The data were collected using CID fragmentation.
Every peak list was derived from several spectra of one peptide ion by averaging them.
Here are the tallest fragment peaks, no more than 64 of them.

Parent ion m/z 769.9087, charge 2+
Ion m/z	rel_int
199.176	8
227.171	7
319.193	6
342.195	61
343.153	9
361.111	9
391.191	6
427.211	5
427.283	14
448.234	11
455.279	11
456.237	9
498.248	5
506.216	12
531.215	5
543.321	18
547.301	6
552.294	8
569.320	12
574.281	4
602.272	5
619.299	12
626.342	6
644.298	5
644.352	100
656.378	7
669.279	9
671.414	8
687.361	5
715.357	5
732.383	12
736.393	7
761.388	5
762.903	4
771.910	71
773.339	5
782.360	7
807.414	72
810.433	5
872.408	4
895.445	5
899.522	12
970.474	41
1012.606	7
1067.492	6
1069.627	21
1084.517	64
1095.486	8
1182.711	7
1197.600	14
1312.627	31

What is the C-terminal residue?
Lysine (K).

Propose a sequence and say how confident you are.
#1 IIDINYYPVETAK, 99%

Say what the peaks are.
199.18 [a2], 227.17 [b2], 319.19 [y3], 342.20 [b3], 343.15 [internal DIN], 391.19 [internal INY], 427.21 [internal PVET], 427.28 [a4], 448.23 [y4], 455.28 [b4], 456.24 [internal IDIN], 498.25 [internal PVETA], 506.22 [internal DINY], 547.30 [y5], 552.29 [b5-NH3], 569.32 [b5], 626.34 [y6-H2O], 644.35 [y6], 715.36 [b6-NH3], 732.38 [b6], 761.39 [p-NH3^2+], 807.41 [y7], 895.45 [b7], 970.47 [y8], 1067.49 [y9-NH3], 1084.52 [y9], 1197.60 [y10], 1312.63 [y11]